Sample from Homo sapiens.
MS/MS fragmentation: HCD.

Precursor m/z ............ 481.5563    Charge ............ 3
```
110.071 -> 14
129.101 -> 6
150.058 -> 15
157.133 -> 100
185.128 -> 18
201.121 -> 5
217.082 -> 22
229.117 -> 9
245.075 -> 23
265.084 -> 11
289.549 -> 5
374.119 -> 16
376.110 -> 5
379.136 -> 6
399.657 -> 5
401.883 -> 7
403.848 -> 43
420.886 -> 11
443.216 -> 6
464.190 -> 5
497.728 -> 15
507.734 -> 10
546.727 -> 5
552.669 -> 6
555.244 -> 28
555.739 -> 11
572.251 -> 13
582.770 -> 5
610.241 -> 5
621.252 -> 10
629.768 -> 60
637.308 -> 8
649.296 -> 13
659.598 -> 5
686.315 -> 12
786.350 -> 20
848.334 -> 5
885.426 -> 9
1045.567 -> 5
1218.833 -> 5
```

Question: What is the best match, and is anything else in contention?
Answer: ALDEEVHKQQDM [0.99]

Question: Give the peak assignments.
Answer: y(1) 150.058 | y(2) 265.084 | y(5) 649.296 | y(6) 786.350 | y(7) 885.426 | y(7)(2+) 443.216 | y(8)(2+) 507.734 | y(9)(2+) 572.251 | y(10)(2+) 629.768 | y(11)(2+) 686.315 | b(2) 185.128 | y(3)-NH3 376.110 | y(10)-NH3(2+) 621.252 | a(2) 157.133 | int. LD-CO 201.121 | int. DE-CO 217.082 | int. LD 229.117 | int. DE 245.075 | int. DEE 374.119 | Imm-H 110.071

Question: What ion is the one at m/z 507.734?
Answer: The signal at m/z 507.734 corresponds to y(8)(2+), namely the last 8 residues (EVHKQQDM), charge 2+.

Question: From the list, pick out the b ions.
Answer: b2.

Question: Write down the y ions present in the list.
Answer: y1, y2, y5, y6, y7, y8, y9, y10 and y11.

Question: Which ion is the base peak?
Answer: Ion a(2) is the peak at m/z 157.133: the first 2 residues (AL), charge 1+, minus CO.